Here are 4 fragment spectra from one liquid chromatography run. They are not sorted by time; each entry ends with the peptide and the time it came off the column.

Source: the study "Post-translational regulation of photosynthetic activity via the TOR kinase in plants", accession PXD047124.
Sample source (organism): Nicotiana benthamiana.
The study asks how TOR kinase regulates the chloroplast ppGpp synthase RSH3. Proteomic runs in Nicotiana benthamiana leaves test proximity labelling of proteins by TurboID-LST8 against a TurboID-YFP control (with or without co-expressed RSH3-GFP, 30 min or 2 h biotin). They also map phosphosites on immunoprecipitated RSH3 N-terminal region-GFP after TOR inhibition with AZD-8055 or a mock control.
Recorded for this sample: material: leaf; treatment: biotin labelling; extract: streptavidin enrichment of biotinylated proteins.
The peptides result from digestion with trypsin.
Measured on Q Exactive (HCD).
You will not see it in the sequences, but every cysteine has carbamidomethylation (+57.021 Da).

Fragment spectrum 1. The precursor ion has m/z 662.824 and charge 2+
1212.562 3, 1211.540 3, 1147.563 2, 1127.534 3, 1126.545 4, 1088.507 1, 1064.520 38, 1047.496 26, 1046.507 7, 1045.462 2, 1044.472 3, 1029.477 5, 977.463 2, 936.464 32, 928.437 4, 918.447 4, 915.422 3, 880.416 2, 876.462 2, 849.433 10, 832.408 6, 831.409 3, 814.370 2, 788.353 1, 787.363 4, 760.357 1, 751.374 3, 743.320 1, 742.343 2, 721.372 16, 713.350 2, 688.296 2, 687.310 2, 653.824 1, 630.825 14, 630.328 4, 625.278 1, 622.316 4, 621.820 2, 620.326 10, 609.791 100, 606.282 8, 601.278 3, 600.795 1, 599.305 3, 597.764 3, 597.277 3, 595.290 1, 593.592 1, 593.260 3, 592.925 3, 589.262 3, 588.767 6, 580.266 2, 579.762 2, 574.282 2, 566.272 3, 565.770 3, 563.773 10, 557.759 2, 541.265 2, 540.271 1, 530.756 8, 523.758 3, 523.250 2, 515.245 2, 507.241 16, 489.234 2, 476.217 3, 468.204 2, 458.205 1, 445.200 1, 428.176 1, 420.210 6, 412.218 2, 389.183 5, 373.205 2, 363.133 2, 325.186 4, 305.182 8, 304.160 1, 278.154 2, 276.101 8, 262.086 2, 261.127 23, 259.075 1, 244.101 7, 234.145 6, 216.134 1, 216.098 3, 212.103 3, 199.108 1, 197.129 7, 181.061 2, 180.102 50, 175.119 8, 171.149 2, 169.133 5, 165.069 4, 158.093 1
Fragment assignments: 197.129 -> b2-CH4SO; 216.098 -> QS internal; 216.134 -> y2-H2O; 234.145 -> y2; 261.127 -> b2; 276.101 -> M[Oxidation]Q internal; 305.182 -> y3; 325.186 -> b3-CH4SO; 363.133 -> M[Oxidation]QS internal; 389.183 -> b3; 412.218 -> b4-CH4SO; 420.210 -> y4; 458.205 -> b4-H2O; 476.217 -> b4; 489.234 -> y5-H2O; 507.241 -> y5; 523.758 -> y10-H2O++; 574.282 -> y11-CH4SO++; 597.277 -> y11-H2O++; 597.764 -> y11-NH3++; 606.282 -> y11++; 620.326 -> y6; 630.825 -> prec-CH4SO++; 653.824 -> prec-H2O++; 687.310 -> b6-H2O; 688.296 -> b6-NH3; 721.372 -> y7; 832.408 -> y8-NH3; 849.433 -> y8; 918.447 -> y9-H2O; 936.464 -> y9; 1046.507 -> y10-H2O; 1047.496 -> y10-NH3; 1064.520 -> y10; 1147.563 -> y11-CH4SO
Best match: IM[Oxidation]QSQTLSDASK
How sure: confident, 99%
Recorded at 11.6 min

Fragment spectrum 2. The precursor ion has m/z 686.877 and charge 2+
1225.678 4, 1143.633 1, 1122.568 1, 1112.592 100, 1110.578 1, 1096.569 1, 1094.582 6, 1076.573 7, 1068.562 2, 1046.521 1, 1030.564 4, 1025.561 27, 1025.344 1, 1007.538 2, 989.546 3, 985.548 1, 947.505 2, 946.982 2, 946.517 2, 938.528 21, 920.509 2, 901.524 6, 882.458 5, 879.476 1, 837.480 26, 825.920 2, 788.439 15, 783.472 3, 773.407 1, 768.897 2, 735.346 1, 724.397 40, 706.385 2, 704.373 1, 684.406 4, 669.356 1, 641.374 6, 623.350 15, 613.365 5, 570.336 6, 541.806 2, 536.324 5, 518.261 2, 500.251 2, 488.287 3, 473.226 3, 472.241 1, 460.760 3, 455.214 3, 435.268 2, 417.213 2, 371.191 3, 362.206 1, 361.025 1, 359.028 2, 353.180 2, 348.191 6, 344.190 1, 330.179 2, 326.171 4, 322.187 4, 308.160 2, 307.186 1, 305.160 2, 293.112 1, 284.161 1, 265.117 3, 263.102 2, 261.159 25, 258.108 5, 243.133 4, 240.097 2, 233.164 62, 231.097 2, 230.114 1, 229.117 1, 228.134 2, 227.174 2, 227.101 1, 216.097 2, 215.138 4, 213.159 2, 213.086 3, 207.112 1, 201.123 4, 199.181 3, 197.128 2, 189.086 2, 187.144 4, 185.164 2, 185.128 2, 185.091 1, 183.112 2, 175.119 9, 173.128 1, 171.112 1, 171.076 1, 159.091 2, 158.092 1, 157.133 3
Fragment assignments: 158.092 -> y1-NH3; 171.076 -> ST-H2O internal; 173.128 -> LS-CO internal; 175.119 -> y1; 183.112 -> LS-H2O internal; 187.144 -> TL-CO internal; 189.086 -> ST internal; 197.128 -> TL-H2O internal; 201.123 -> LS internal; 215.138 -> TL internal; 233.164 -> a2; 261.159 -> b2; 305.160 -> y2-NH3; 322.187 -> y2; 330.179 -> b3-H2O; 348.191 -> b3; 362.206 -> TIF internal; 417.213 -> b4-H2O; 435.268 -> y3; 460.760 -> y8-H2O++; 518.261 -> b5-H2O; 623.350 -> y5; 706.385 -> y6-H2O; 724.397 -> y6; 837.480 -> y7; 938.528 -> y8; 1025.561 -> y9; 1094.582 -> y10-H2O; 1112.592 -> y10; 1225.678 -> y11
Best match: FLSSTLTSTIFR
How sure: confident, 99%
Apparently also in the isolation window: ETLEIFAPLANR, charge 2, m/z 687.38; its peaks: 231.097 -> b2; 473.226 -> b4; 570.336 -> y5; 641.374 -> y6; 788.439 -> y7; 901.524 -> y8; 1030.564 -> y9
Recorded at 38.5 min

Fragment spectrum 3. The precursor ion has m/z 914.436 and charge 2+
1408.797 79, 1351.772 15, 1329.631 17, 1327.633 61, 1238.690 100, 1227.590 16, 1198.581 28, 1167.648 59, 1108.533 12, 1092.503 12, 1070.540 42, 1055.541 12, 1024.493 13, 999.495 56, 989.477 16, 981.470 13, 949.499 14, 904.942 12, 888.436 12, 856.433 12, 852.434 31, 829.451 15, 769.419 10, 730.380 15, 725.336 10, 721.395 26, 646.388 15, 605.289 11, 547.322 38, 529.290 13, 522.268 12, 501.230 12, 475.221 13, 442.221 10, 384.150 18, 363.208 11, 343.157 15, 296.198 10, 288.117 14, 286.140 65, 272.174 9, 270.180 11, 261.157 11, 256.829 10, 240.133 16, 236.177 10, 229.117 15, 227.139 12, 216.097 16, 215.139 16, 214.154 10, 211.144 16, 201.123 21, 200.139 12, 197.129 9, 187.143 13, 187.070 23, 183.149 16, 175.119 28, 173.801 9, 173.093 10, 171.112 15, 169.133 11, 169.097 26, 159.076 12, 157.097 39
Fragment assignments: 159.076 -> a2; 187.070 -> b2; 288.117 -> b3; 343.157 -> NVE internal; 384.150 -> b4-H2O; 501.230 -> b5; 721.395 -> y7; 852.434 -> y8; 999.495 -> y9; 1070.540 -> y10; 1198.581 -> y11; 1327.633 -> y12
Best match: DATNVEQAFMAMTSAIK
How sure: confident, 99%
Recorded at 50.6 min

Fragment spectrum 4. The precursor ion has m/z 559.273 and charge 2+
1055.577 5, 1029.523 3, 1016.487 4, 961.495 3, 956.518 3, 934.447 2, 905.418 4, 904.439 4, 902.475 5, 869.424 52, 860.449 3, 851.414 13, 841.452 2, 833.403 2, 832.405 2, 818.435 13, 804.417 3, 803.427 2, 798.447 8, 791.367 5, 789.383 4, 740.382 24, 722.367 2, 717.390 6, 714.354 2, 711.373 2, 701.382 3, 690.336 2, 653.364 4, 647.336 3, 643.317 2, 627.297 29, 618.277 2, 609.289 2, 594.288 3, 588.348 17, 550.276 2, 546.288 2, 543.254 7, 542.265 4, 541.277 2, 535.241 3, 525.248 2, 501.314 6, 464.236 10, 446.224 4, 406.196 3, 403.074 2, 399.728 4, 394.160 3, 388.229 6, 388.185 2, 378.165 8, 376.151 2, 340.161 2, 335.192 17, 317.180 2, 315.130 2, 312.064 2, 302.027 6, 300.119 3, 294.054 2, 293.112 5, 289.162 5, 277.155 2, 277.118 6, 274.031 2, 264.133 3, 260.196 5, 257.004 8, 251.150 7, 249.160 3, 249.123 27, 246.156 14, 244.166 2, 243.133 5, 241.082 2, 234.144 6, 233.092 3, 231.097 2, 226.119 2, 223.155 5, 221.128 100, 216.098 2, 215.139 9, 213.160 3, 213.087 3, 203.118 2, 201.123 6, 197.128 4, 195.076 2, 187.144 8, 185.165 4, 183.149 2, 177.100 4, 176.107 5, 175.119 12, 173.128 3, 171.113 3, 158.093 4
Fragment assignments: 213.087 -> ET-H2O internal; 215.139 -> EI-CO internal; 221.128 -> a2; 231.097 -> ET internal; 234.144 -> y2; 243.133 -> EI internal; 249.123 -> b2; 249.160 -> IY-CO internal; 277.118 -> FE internal; 277.155 -> IY internal; 293.112 -> YE internal; 317.180 -> y3-H2O; 335.192 -> y3; 376.151 -> YET-H2O internal; 378.165 -> b3; 388.185 -> EIY-H2O internal; 394.160 -> YET internal; 406.196 -> EIY internal; 446.224 -> y4-H2O; 464.236 -> y4; 535.241 -> EIYE internal; 609.289 -> y5-H2O; 627.297 -> y5; 722.367 -> y6-H2O; 740.382 -> y6; 851.414 -> y7-H2O; 869.424 -> y7; 1016.487 -> y8
Best match: TFEIYETSK
How sure: confident, 99%
Apparently also in the isolation window: GIQYLHTGGVTGNDIK, charge 3, m/z 558.29; its peaks: 171.113 -> b2; 260.196 -> y2; 546.288 -> y5; 647.336 -> y6; 803.427 -> y8; 860.449 -> y9; 961.495 -> y10
Recorded at 21.2 min